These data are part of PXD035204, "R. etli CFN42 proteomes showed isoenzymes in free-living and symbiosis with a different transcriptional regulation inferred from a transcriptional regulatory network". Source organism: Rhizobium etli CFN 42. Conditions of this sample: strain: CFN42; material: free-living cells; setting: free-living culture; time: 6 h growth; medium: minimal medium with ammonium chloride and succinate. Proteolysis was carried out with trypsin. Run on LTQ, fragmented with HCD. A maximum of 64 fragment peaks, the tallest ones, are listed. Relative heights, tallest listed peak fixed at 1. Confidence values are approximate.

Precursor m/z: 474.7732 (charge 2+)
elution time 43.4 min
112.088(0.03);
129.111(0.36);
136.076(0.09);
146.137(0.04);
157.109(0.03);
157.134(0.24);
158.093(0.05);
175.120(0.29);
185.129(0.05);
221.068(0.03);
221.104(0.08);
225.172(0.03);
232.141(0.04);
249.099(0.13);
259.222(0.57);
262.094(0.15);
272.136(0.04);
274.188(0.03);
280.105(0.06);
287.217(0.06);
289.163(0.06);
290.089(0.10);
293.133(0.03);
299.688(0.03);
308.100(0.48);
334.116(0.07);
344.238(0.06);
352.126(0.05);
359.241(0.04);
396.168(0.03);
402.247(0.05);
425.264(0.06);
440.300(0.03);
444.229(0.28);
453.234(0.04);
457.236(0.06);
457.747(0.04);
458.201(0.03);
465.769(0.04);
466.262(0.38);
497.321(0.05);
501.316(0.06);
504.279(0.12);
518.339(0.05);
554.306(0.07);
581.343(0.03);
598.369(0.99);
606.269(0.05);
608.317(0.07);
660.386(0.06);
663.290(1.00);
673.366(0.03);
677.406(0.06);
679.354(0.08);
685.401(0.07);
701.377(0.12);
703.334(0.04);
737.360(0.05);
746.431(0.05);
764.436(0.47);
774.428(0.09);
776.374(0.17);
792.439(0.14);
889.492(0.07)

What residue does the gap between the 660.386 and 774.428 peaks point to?
The residue mass of asparagine (N) is 114.043, which matches the gap of 114.042.

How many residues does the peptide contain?
Length: 8 residues.

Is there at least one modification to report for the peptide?
Negative.

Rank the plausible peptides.
1. RLGIGYNR, 99%

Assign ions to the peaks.
y1 175.120, y2 289.163, y6 679.354, y7 792.439, b4 440.300, b5 497.321, b6 660.386, b7 774.428, y1-H2O 157.109, y1-NH3 158.093, y2-NH3 272.136, a7 746.431, precursor-H2O++ 465.769, precursor-NH3++ 466.262, R-NH3 immonium 112.088, Y immonium 136.076

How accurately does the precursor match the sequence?
Theory gives m/z 474.7723; the error is then +1.8 ppm.